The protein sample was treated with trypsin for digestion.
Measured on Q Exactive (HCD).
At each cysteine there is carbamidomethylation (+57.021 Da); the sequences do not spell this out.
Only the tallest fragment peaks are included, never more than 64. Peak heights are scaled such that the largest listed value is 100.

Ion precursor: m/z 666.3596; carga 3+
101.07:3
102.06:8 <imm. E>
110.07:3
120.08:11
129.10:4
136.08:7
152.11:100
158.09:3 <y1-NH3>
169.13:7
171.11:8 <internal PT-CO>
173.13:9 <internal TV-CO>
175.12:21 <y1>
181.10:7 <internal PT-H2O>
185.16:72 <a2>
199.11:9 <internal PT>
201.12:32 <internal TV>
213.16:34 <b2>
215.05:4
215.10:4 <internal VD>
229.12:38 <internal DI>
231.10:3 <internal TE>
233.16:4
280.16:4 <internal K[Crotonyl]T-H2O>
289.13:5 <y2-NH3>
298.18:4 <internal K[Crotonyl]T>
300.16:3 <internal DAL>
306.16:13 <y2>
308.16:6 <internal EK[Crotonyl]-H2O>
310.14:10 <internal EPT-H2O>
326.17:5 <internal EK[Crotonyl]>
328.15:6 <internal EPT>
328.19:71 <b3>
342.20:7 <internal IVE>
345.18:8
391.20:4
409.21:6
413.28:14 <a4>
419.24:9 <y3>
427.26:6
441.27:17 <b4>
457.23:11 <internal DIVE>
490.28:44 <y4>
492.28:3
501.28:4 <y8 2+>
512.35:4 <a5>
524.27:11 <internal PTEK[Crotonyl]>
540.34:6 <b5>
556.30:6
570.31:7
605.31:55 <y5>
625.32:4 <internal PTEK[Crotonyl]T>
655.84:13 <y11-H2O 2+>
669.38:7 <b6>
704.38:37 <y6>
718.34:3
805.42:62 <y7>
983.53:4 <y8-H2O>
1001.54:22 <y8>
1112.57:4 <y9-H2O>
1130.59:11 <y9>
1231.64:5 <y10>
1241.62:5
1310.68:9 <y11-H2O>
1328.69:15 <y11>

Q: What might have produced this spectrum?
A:
1. LVDIVEPTEK[Crotonyl]TVDALMR [0.99]

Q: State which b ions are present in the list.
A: b2, b3, b4, b5 and b6.

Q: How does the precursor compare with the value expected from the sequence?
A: Error +0.9 ppm vs. calculated m/z 666.3590.

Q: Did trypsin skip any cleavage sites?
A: The peptide contains none.